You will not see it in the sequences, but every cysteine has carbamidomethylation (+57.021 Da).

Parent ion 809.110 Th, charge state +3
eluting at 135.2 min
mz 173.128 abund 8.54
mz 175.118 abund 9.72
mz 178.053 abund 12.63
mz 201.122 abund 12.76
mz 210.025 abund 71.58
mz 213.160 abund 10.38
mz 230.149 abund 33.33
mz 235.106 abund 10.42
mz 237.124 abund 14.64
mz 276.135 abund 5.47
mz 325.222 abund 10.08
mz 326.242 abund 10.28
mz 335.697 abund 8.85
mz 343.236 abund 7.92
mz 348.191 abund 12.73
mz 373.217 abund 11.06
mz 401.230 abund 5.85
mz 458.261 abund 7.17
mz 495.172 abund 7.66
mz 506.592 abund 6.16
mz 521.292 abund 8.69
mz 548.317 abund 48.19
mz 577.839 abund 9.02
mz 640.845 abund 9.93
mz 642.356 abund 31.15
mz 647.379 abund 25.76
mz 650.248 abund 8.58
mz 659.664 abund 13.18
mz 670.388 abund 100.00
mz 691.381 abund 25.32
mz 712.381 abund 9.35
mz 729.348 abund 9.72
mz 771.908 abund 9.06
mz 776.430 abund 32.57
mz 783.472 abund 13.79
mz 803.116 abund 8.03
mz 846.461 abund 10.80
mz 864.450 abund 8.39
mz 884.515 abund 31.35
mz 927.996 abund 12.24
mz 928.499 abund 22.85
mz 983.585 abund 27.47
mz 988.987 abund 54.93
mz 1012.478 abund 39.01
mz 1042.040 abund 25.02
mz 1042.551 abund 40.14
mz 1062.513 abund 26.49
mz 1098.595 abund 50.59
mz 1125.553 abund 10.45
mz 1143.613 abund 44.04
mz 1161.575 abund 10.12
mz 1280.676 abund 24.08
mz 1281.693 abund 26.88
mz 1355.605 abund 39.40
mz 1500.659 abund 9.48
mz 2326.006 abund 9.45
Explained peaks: y1 +R at 175.118; y3 +PT at 373.217; y6 +PTV at 670.388; y6++ at 335.697; y7 +I at 783.472; y8 +T at 884.515; y9 +V at 983.585; y10 +C at 1143.613; y11 +H at 1280.676; y11++ at 640.845; y15++ at 846.461; y16++ +Y at 927.996; y18++ +DL at 1042.040; y19++ +L at 1098.595; b2 +TK at 230.149; b3 +L at 343.236; b4 +D at 458.261; b3-H2O at 325.222; precursor-H2O+++ at 803.116; int(LYA) at 348.191; y16++ M+1 at 928.499
Candidate: TKLDLYANILHCVTIPTVPTR (confident)
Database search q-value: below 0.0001; Protein match: Isocitrate dehydrogenase [NAD] subunit, mitochondrial (idhg-2, Q95YD8); Position in protein: 117-137; Taxon: Caenorhabditis elegans; Observed mass: 2424.308 Da; Order not shown by the fragments: T1-K2, A7-L10, P16-V18, P19-T20

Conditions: The sample was sourced from Caenorhabditis elegans. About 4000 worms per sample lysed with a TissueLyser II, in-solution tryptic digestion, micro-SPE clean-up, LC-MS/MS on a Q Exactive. Experimental condition: material: whole worms; extract: tryptic digest of worm lysate. The protease used was trypsin. Spectra were acquired on Q Exactive.